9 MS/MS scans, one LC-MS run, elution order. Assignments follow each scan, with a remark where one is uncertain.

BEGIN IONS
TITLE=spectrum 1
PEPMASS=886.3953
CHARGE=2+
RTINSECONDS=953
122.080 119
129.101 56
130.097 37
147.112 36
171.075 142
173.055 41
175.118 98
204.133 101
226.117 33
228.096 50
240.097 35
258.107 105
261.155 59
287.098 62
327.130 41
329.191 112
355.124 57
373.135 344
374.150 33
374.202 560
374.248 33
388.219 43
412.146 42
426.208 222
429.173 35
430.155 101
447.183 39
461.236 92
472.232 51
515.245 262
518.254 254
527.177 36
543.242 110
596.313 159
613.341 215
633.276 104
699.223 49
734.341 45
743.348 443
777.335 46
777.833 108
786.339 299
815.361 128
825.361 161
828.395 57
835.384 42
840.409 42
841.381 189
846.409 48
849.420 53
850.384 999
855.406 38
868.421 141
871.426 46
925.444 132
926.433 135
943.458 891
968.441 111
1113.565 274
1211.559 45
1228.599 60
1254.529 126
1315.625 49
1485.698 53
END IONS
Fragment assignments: 147.112 = y1 +K; 204.133 = y2 +G; 261.155 = y3 +G; 374.202 = y4 +P[Oxidation]; 461.236 = y5 +S; 518.254 = y6 +G; 633.276 = y7 +D; 846.409 = y9 +GR; 943.458 = y10 +P; 472.232 = y10++; 1113.565 = y12 +GL; 1228.599 = y13 +D; 1315.625 = y14 +S; 1485.698 = y16 +P[Oxidation]G; 743.348 = y16++; 173.055 = b2 +DG; 287.098 = b3 +N; 1254.529 = b13; 129.101 = y1-H2O; 828.395 = y9-H2O; 925.444 = y10-H2O; 926.433 = y10-NH3; 1211.559 = y13-NH3; 734.341 = y16-H2O++; 527.177 = b6-NH3; 699.223 = b8-NH3; 171.075 = internal P[Oxidation]G; 228.096 = internal NP[Oxidation]; 240.097 = internal P[Oxidation]GS-H2O; 258.107 = internal P[Oxidation]GS; 373.135 = internal P[Oxidation]GSD; 426.208 = internal PGRD; 430.155 = internal P[Oxidation]GSDG; 543.242 = internal P[Oxidation]GSDGL
Call: DGNP[Oxidation]GSDGLPGRDGSP[Oxidation]GGK (favoured, 75%) / something unlisted (outside chance, 25%)

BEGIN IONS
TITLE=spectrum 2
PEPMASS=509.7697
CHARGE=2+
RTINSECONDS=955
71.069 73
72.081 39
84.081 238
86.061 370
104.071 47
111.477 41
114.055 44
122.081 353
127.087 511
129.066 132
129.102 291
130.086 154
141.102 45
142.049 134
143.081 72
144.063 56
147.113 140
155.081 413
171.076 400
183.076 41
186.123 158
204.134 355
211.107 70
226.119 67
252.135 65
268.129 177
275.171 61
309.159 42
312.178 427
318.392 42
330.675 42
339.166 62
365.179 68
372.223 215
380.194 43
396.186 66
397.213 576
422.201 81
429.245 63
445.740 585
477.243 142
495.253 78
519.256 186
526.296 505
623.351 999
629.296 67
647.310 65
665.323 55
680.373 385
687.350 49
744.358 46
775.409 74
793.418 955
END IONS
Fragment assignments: 147.113 = y1 +K; 204.134 = y2 +G; 275.171 = y3 +A; 372.223 = y4 +P; 429.245 = y5 +G; 526.296 = y6 +P; 623.351 = y7 +P; 312.178 = y7++; 680.373 = y8 +G; 339.166 = b4; 396.186 = b5 +G; 647.310 = b8 +PPG; 744.358 = b9 +P; 129.102 = y1-H2O; 130.086 = y1-NH3; 186.123 = y2-H2O; 629.296 = b8-H2O; 226.119 = internal GPA; 252.135 = internal GPP; 380.194 = internal PGPAG; 477.243 = internal PPGPAG; 84.081 = K-NH3 immonium
Call: SGPPGPPGPAGK (secure, 99%)

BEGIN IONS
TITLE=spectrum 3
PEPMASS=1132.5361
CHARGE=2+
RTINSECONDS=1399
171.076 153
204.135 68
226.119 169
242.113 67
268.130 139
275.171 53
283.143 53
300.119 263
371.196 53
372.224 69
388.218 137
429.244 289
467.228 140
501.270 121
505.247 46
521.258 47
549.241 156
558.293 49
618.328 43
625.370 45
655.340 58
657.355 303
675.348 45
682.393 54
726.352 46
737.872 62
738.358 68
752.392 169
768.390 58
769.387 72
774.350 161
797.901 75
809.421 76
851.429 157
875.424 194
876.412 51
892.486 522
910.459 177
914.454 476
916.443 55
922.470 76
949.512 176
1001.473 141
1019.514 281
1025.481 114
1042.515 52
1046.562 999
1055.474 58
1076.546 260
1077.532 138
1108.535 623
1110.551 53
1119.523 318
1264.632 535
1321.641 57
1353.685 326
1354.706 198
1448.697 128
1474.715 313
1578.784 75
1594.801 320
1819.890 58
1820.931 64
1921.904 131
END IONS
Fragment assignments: 204.135 = y2 +GK; 275.171 = y3 +A; 372.224 = y4 +P; 429.244 = y5 +G; 625.370 = y7 +PV; 682.393 = y8 +G; 892.486 = y10 +PP[Oxidation]; 949.512 = y11 +G; 1046.562 = y12 +P; 1353.685 = y15 +P[Oxidation]GH; 1594.801 = y18 +P[Oxidation]GA; 797.901 = y18++; 1819.890 = y21 +PGA; 910.459 = y21++; 226.119 = internal PGA; 242.113 = internal GSP; 268.130 = internal GPP[Oxidation]; 283.143 = internal GPAG; 467.228 = internal PGAP[Oxidation]GA; 549.241 = internal P[Oxidation]GAP[Oxidation]GH
Call: GENGSPGAP[Oxidation]GAP[Oxidation]GHPGPP[Oxidation]GPVGPAGK (outside chance, 35%) / something unlisted (favoured, 65%)

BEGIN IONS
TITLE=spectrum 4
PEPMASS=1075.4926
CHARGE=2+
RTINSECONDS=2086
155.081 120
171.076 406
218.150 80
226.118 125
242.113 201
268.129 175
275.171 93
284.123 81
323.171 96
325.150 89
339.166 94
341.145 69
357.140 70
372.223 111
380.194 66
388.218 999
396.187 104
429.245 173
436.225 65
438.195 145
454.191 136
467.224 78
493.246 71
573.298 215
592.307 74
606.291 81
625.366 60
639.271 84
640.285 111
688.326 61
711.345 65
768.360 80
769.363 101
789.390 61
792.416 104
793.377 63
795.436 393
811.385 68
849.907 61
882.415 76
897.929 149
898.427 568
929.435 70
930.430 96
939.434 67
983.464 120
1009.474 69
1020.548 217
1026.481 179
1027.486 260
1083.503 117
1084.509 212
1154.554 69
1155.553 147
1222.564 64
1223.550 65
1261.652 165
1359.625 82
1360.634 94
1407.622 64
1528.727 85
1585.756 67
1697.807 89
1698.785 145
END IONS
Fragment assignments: 218.150 = y2 +AK; 275.171 = y3 +G; 388.218 = y4 +P[Oxidation]; 573.298 = y6 +GQ; 688.326 = y7 +D; 929.435 = y10 +P[Oxidation]GA; 1026.481 = y11 +P; 1083.503 = y12 +G; 1154.554 = y13 +A; 357.140 = b4; 454.191 = b5 +P; 226.118 = internal GPA; 242.113 = internal P[Oxidation]GA; 268.129 = internal P[Oxidation]GP; 325.150 = internal GPP[Oxidation]G; 339.166 = internal P[Oxidation]GPA; 396.187 = internal P[Oxidation]GPAG; 438.195 = internal P[Oxidation]GPP[Oxidation]G
Call: GEP[Oxidation]GPP[Oxidation]GPAGFAGPP[Oxidation]GADGQP[Oxidation]GAK (uncertain, 45%) / GEPGP[Oxidation]P[Oxidation]GPAGFAGPP[Oxidation]GADGQP[Oxidation]GAK (outside chance, 10%) / GEPGPP[Oxidation]GP[Oxidation]AGFAGPP[Oxidation]GADGQP[Oxidation]GAK (outside chance, 10%) / something unlisted (outside chance, 35%)
Same sequence; the site is what is uncertain.

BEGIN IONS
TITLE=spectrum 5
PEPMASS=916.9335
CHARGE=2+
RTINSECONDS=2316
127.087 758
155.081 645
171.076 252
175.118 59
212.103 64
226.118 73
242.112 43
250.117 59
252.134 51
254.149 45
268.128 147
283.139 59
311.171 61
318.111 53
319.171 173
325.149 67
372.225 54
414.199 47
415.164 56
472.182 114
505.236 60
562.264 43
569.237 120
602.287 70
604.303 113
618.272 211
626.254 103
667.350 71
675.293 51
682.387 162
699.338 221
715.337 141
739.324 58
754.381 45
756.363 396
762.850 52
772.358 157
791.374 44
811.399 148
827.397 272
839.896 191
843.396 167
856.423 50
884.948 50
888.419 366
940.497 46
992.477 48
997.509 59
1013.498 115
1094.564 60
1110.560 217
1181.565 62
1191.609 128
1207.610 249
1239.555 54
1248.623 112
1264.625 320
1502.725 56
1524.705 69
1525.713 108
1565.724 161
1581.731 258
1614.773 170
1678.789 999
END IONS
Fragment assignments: 175.118 = y1 +R; 319.171 = y3 +SG; 505.236 = y5 +GE; 602.287 = y6 +P; 699.338 = y7 +P; 756.363 = y8 +G; 827.397 = y9 +A; 997.509 = y11 +GL; 1110.560 = y12 +P[Oxidation]; 1207.610 = y13 +P; 604.303 = y13++; 1264.625 = y14 +G; 1565.724 = y17 +GPM[Oxidation]; 1678.789 = y18 +P[Oxidation]; 839.896 = y18++; 888.419 = y19++ +P; 155.081 = b2 +GP; 268.128 = b3 +P[Oxidation]; 325.149 = b4 +G; 569.237 = b6 +PM[Oxidation]; 626.254 = b7 +G; 739.324 = y8-NH3; 1614.773 = y18-CH4SO; 856.423 = y19-CH4SO++; 250.117 = b3-H2O; 562.264 = b7-CH4SO; 772.358 = b9-CH4SO; 1013.498 = b12-CH4SO; 127.087 = a2; 171.076 = internal P[Oxidation]G; 226.118 = internal AGP; 252.134 = internal GPP; 415.164 = internal P[Oxidation]GPM[Oxidation]; 472.182 = internal P[Oxidation]GPM[Oxidation]G
Call: GPP[Oxidation]GPM[Oxidation]GPP[Oxidation]GLAGPPGESGR (outside chance, 35%) / GPPGP[Oxidation]M[Oxidation]GPP[Oxidation]GLAGPPGESGR (outside chance, 25%) / GPP[Oxidation]GP[Oxidation]MGPP[Oxidation]GLAGPPGESGR (outside chance, 10%) / something unlisted (outside chance, 30%)
Same sequence; the site is what is uncertain.

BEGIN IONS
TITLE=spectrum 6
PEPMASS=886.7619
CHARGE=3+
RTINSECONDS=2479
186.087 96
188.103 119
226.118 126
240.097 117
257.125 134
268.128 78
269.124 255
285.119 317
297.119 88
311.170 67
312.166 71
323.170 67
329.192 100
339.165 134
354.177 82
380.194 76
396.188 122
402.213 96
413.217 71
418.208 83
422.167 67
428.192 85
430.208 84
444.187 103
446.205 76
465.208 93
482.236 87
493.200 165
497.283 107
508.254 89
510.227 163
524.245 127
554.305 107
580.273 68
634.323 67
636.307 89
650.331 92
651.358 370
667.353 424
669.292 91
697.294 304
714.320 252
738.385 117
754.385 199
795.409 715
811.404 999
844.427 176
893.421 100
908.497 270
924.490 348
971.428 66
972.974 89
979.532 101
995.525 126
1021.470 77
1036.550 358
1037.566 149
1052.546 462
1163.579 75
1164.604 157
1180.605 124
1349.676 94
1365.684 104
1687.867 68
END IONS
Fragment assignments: 329.192 = y3 +GPR; 497.283 = y5 +PA; 554.305 = y6 +G; 667.353 = y7 +P[Oxidation]; 754.385 = y8 +S; 811.404 = y9 +G; 924.490 = y10 +I; 995.525 = y11 +A; 1052.546 = y12 +G; 1180.605 = y13 +Q; 1365.684 = y15 +GQ; 844.427 = y19++; 972.974 = y22++ +P[Oxidation]GS; 714.320 = b8; 971.428 = b11 +P[Oxidation]GS; 312.166 = y3-NH3; 1163.579 = y13-NH3; 697.294 = b8-NH3; 186.087 = internal GQ; 226.118 = internal GPA; 257.125 = internal QQ; 268.128 = internal P[Oxidation]GP; 269.124 = internal PGN; 285.119 = internal GNP[Oxidation]; 323.170 = internal PGPA; 339.165 = internal SPGP; 354.177 = internal PAGQ; 380.194 = internal PGPAG; 396.188 = internal P[Oxidation]GPAG; 482.236 = internal PAGQQ; 508.254 = internal PGPAGQ; 510.227 = internal PGNP[Oxidation]GA
Call: GFPGNP[Oxidation]GAP[Oxidation]GSPGPAGQQGAIGSP[Oxidation]GPAGPR (outside chance, 20%) / GFP[Oxidation]GNPGAP[Oxidation]GSPGPAGQQGAIGSP[Oxidation]GPAGPR (outside chance, 20%) / something unlisted (uncertain, 60%)
Same sequence; the site is what is uncertain.

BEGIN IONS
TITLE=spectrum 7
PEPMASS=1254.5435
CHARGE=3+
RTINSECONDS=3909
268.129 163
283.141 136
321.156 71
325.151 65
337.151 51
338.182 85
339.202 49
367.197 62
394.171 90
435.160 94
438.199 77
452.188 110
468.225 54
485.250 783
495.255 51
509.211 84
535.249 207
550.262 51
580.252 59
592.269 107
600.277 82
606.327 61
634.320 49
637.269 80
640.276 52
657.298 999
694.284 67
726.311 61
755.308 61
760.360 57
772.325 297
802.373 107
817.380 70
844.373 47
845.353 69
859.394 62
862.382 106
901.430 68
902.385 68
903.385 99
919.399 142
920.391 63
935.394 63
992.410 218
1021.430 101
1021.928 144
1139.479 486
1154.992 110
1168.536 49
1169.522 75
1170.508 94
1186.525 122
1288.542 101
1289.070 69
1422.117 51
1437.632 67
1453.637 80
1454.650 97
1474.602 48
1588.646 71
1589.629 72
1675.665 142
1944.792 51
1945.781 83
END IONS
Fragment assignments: 338.182 = y2 +YR; 485.250 = y3 +F; 600.277 = y4 +D; 657.298 = y5 +G; 772.325 = y6 +D; 935.394 = y7 +Y; 992.410 = y8 +G; 1139.479 = y9 +F; 1474.602 = y12 +GYD; 1588.646 = y14 +GG; 1675.665 = y15 +S; 1944.792 = y18 +P[Oxidation]GV; 1021.430 = y19++ +P; 1154.992 = y22++ +PP[Oxidation]G; 1288.542 = y25++ +P[Oxidation]PG; 1422.117 = y28++ +PP[Oxidation]G; 509.211 = b5; 637.269 = b6 +Q; 694.284 = b7 +G; 862.382 = b9 +PA; 919.399 = b10 +G; 1186.525 = b13 +PP[Oxidation]G; 1453.637 = b16 +P[Oxidation]PG; 321.156 = y2-NH3; 468.225 = y3-NH3; 640.276 = y5-NH3; 755.308 = y6-NH3; 844.373 = b9-H2O; 845.353 = b9-NH3; 902.385 = b10-NH3; 268.129 = internal GPP[Oxidation]; 283.141 = internal QGP; 325.151 = internal GPP[Oxidation]G; 367.197 = internal PP[Oxidation]GV; 438.199 = internal P[Oxidation]GP[Oxidation]PG; 452.188 = internal P[Oxidation]QGH[Oxidation]; 535.249 = internal PP[Oxidation]GP[Oxidation]PG; 1021.928 = y19++ M+1; 1454.650 = b16 M+1; 1945.781 = y18 M+1
Call: GP[Oxidation]QGH[Oxidation]QGPAGPP[Oxidation]GP[Oxidation]PGPP[Oxidation]GPP[Oxidation]GVSGGGYDFGYDGDFYR (outside chance, 35%) / something unlisted (favoured, 65%)

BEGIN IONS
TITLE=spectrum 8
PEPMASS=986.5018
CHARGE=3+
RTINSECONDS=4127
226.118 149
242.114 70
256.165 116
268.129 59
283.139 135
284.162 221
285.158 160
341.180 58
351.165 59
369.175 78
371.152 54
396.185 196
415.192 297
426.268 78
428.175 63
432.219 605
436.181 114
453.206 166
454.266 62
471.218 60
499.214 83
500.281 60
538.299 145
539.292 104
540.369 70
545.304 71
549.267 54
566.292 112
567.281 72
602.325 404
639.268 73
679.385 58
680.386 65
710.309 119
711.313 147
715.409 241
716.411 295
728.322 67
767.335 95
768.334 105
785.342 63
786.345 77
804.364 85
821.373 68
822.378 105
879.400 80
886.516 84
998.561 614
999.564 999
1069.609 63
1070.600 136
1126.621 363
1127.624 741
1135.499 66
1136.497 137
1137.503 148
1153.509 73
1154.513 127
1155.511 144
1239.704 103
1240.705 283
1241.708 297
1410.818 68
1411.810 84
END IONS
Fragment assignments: 432.219 = y4; 545.304 = y5 +L; 602.325 = y6 +G; 715.409 = y7 +L; 998.561 = y10 +P[Oxidation]GI; 1126.621 = y12 +GA; 1239.704 = y13 +L; 242.114 = b3 +GPS; 428.175 = b5 +GE; 499.214 = b6 +A; 728.322 = b9 +GTA; 785.342 = b10 +G; 1153.509 = b14; 415.192 = y4-NH3; 639.268 = b8-H2O; 710.309 = b9-H2O; 767.335 = b10-H2O; 1135.499 = b14-H2O; 471.218 = a6; 226.118 = internal AGP; 268.129 = internal GPP[Oxidation]; 283.139 = internal GPQ; 284.162 = internal P[Oxidation]GI; 341.180 = internal GLP[Oxidation]G; 369.175 = internal PP[Oxidation]GT; 396.185 = internal P[Oxidation]GPQ; 453.206 = internal P[Oxidation]GPQG; 454.266 = internal P[Oxidation]GILG; 566.292 = internal P[Oxidation]GPQGL
Call: GPSGEAGTAGPP[Oxidation]GTP[Oxidation]GPQGLLGAP[Oxidation]GILGLP[Oxidation]GSR (outside chance, 35%) / something unlisted (favoured, 65%)

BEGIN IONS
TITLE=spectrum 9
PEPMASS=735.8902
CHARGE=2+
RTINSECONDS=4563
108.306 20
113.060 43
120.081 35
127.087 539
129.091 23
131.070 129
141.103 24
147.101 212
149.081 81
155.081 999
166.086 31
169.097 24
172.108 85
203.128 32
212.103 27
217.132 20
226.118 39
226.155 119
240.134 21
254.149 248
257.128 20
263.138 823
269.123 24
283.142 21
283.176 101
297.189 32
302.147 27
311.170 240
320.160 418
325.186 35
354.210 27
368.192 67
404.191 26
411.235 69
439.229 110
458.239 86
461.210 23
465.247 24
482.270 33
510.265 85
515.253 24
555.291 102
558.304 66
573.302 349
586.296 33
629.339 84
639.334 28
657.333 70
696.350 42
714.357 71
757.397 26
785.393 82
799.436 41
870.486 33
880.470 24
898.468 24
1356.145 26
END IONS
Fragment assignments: 166.086 = y1 +F; 263.138 = y2 +P; 320.160 = y3 +G; 573.302 = y6 +PGV; 169.097 = b2 +AP; 226.118 = b3 +G; 325.186 = b4 +V; 439.229 = b6 +GG; 510.265 = b7 +A; 657.333 = b8 +F; 785.393 = b10 +AG; 898.468 = b11 +I; 302.147 = y3-H2O; 880.470 = b11-H2O; 141.103 = a2; 297.189 = a4; 411.235 = a6; 482.270 = a7; 629.339 = a8; 757.397 = a10; 870.486 = a11; 254.149 = internal PGV; 311.170 = internal PGVG; 368.192 = internal PGVGG; 120.081 = F immonium
Call: APGVGGAFAGIPGVGPF (secure, 98%)

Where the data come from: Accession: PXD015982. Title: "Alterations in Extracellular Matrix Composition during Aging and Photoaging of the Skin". The sample originates from Homo sapiens. The study examines how intrinsic aging and photoaging change the proteomic composition of the human dermal extracellular matrix. Skin from six donors in two groups (likely young and aged) was sampled at the hip, the inner arm (sun-protected) and the forearm (sun-exposed). Each sample was split into sequential cellular, soluble ECM and insoluble ECM fractions, which were analysed separately. Protein cleavage by trypsin. Spectrometer: LTQ Orbitrap Velos.